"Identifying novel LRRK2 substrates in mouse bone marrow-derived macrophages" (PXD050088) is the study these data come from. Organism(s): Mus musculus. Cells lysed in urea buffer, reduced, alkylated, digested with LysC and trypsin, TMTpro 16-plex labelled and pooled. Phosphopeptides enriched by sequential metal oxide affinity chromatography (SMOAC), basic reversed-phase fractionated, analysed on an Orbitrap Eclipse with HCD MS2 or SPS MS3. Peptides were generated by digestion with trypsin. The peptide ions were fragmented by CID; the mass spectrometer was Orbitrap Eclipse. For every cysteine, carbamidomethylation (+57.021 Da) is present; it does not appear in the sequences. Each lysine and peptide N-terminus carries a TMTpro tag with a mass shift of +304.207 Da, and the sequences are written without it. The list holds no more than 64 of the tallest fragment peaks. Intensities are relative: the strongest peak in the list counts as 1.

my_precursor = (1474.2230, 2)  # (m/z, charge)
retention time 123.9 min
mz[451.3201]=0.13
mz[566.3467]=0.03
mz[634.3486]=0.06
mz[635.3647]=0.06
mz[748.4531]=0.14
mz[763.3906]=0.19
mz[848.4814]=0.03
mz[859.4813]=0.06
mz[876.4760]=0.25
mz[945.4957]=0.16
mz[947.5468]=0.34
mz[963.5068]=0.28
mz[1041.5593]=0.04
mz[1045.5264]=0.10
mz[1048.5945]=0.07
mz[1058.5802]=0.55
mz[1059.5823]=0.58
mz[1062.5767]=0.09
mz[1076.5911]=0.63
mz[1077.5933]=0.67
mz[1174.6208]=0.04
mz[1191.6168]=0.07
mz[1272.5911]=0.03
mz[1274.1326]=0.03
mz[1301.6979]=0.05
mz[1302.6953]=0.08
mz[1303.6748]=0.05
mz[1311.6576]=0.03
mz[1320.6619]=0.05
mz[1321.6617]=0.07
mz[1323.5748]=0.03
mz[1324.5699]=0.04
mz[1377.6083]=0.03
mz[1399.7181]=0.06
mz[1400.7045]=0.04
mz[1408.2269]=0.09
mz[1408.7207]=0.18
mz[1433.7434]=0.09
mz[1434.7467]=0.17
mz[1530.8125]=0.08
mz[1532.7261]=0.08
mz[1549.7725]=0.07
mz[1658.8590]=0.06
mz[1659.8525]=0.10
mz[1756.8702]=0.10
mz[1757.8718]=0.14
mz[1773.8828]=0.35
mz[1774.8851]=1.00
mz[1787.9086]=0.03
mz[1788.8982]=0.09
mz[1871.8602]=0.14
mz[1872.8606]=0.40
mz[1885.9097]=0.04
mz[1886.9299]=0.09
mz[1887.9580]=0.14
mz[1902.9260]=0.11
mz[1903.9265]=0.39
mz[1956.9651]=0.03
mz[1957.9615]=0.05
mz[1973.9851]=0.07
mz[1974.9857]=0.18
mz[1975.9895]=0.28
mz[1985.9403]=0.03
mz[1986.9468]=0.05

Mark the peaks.
| m/z | ion |
|---|---|
| 1077.5933 | b7+i |
| 1076.5911 | b7 |
| 1059.5823 | b7-H2O+i |
| 1058.5802 | b7-H2O |
| 1773.8828 | y13-H3PO4 |
| 947.5468 | y6-H3PO4 |
| 963.5068 | b6 |
| 876.4760 | b5 |
| 763.3906 | b4 |
| 945.4957 | b6-H2O |
| 1871.8602 | y13 |
| 748.4531 | y4-H3PO4 |
| 451.3201 | y1 |
| 1902.9260 | b14 |
| 1659.8525 | b12+i |
| 1045.5264 | y6 |
| 1433.7434 | y10-H3PO4 |
| 1062.5767 | y7-H3PO4 |
| 1191.6168 | y8-H3PO4 |
| 1321.6617 | y9-H3PO4+i |
| 1048.5945 | a7 |
| 634.3486 | b3 |
| 635.3647 | y3-H3PO4 |
| 1658.8590 | b12 |
| 1320.6619 | y9-H3PO4 |
| 1301.6979 | b9 |
| 1885.9097 | b14-NH3 |
| 566.3467 | y2 |
| 1787.9086 | b13 |
| 848.4814 | a5 |

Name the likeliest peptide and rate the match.
NSQELSLPQDLEEDAQLS(ph)DK [0.99]

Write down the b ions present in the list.
b3, b4, b5, b6, b7, b9, b12, b13 and b14.

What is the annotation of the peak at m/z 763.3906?
The ion observed at m/z 763.3906 is b4. It represents the first 4 residues (NSQE), charge 1+.